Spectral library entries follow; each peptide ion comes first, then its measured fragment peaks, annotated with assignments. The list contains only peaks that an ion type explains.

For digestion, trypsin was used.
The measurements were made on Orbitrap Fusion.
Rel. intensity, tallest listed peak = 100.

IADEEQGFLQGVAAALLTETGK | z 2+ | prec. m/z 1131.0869
• [204.133] 8 = y(2)
• [241.080] 8 = int(EE-H2O)
• [245.077] 11 = int(DE)
• [259.091] 11 = int(EE)
• [288.119] 9 = int(ETG)
• [300.156] 11 = b(3)
• [305.182] 32 = y(3)
• [316.116] 10 = int(ADE)
• [429.205] 14 = b(4)
• [434.222] 22 = y(4)
• [445.155] 22 = int(ADEE)
• [535.272] 62 = y(5)
• [540.229] 13 = b(5)-H2O
• [558.242] 13 = b(5)
• [648.355] 52 = y(6)
• [686.303] 22 = b(6)
• [743.316] 13 = b(7)
• [761.441] 34 = y(7)
• [832.477] 36 = y(8)
• [852.471] 13 = y(17)^2+
• [862.388] 10 = a(8)
• [872.383] 12 = b(8)-H2O
• [873.372] 10 = b(8)-NH3
• [890.385] 34 = b(8)
• [903.511] 49 = y(9)
• [974.549] 100 = y(10)
• [985.453] 11 = b(9)-H2O
• [1003.467] 21 = b(9)
• [1073.622] 26 = y(11)
• [1241.671] 32 = y(13)-NH3
• [1258.698] 86 = y(13)
• [1371.782] 74 = y(14)
• [1518.854] 14 = y(15)
• [1575.875] 46 = y(16)
Certainty: 0.99

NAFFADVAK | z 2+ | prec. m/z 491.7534
• [120.081] 100 = imm(F)
• [129.102] 8 = y(1)-H2O
• [147.113] 3 = y(1)
• [158.092] 14 = a(2)
• [186.087] 6 = b(2)
• [201.123] 3 = y(2)-NH3
• [218.150] 2 = y(2)
• [317.218] 3 = y(3)
• [333.156] 3 = b(3)
• [503.283] 5 = y(5)
• [650.351] 11 = y(6)
Certainty: 0.99

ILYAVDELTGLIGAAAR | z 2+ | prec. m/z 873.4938
• [175.118] 19 = y(1)
• [199.180] 32 = a(2)
• [227.176] 39 = b(2)
• [235.108] 18 = int(YA)
• [348.193] 16 = int(LYA)
• [388.231] 12 = y(4)
• [390.238] 23 = b(3)
• [445.250] 55 = y(5)
• [447.260] 21 = int(LYAV)
• [461.277] 28 = b(4)
• [558.338] 35 = y(6)
• [671.417] 12 = y(7)
• [728.442] 67 = y(8)
• [804.417] 15 = b(7)
• [829.490] 74 = y(9)
• [942.575] 58 = y(10)
• [1071.614] 35 = y(11)
• [1186.640] 100 = y(12)
• [1285.714] 39 = y(13)
• [1356.747] 28 = y(14)
Certainty: 0.99

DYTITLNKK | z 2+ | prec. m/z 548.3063
• [129.102] 6 = y(1)-H2O
• [130.086] 3 = y(1)-NH3
• [136.075] 8 = imm(Y)
• [147.113] 6 = y(1)
• [187.144] 13 = int(TI-CO)
• [197.128] 2 = int(TI-H2O)
• [215.139] 6 = int(TI)
• [237.123] 1 = int(YT-CO)
• [243.145] 8 = int(NK)
• [251.102] 100 = a(2)
• [265.118] 2 = int(YT)
• [275.207] 5 = y(2)
• [279.097] 32 = b(2)
• [298.176] 2 = int(TIT-H2O)
• [316.187] 2 = int(TIT)
• [329.182] 2 = int(TLN)
• [352.151] 2 = a(3)
• [356.228] 2 = int(LNK)
• [358.737] 2 = y(6)^2+
• [362.134] 23 = b(3)-H2O
• [372.225] 2 = y(3)-NH3
• [380.145] 26 = b(3)
• [389.250] 12 = y(3)
• [400.255] 11 = y(7)-H2O^2+
• [409.261] 26 = y(7)^2+
• [442.264] 1 = int(ITLN)
• [457.278] 2 = int(TLNK)
• [475.218] 7 = b(4)-H2O
• [481.787] 7 = y(8)-H2O^2+
• [490.792] 12 = y(8)^2+
• [502.334] 12 = y(4)
• [539.300] 20 = precursor-H2O^2+
• [576.267] 3 = b(5)-H2O
• [585.371] 2 = y(5)-H2O
• [586.358] 4 = y(5)-NH3
• [594.277] 2 = b(5)
• [603.382] 64 = y(5)
• [698.459] 2 = y(6)-H2O
• [699.444] 2 = y(6)-NH3
• [716.465] 40 = y(6)
• [799.500] 4 = y(7)-H2O
• [800.492] 3 = y(7)-NH3
• [817.511] 60 = y(7)
Certainty: 0.99

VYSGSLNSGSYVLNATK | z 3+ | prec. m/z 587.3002
• [147.112] 14 = y(1)
• [214.081] 8 = int(SGS-H2O)
• [223.107] 11 = int(YS-CO)
• [232.092] 10 = int(SGS)
• [235.144] 92 = a(2)
• [248.160] 12 = y(2)
• [251.102] 7 = int(YS)
• [263.139] 36 = b(2)
• [299.171] 10 = int(LNA)
• [319.197] 15 = y(3)
• [350.170] 7 = b(3)
• [400.219] 8 = int(LNAT)
• [433.240] 36 = y(4)
• [476.213] 10 = b(5)-H2O
• [494.225] 8 = b(5)
• [546.325] 100 = y(5)
• [589.293] 8 = b(6)-H2O
• [607.310] 11 = b(6)
• [645.392] 74 = y(6)
• [696.862] 7 = y(14)-H2O^2+
• [721.349] 10 = b(7)
• [808.453] 48 = y(7)
• [895.485] 31 = y(8)
• [952.499] 33 = y(9)
• [1021.532] 15 = y(10)-H2O
• [1039.535] 23 = y(10)
• [1097.489] 9 = b(11)-H2O
• [1115.496] 7 = b(11)
• [1135.573] 17 = y(11)-H2O
• [1153.582] 15 = y(11)
Certainty: 0.99

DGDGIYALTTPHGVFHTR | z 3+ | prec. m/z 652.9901
• [175.119] 14 = y(1)
• [288.083] 10 = b(3)
• [343.161] 12 = int(GDGI)
• [345.104] 28 = b(4)
• [348.194] 12 = int(IYA)
• [427.225] 22 = y(7)^2+
• [475.752] 18 = y(8)^2+
• [526.276] 9 = y(9)^2+
• [560.295] 17 = y(4)
• [614.649] 15 = y(17)^3+
• [633.339] 29 = y(11)^2+
• [668.863] 37 = y(12)^2+
• [716.381] 33 = y(6)
• [750.392] 100 = y(13)^2+
• [835.438] 13 = y(15)^2+
• [950.495] 65 = y(8)
• [1051.537] 19 = y(9)
Certainty: 0.99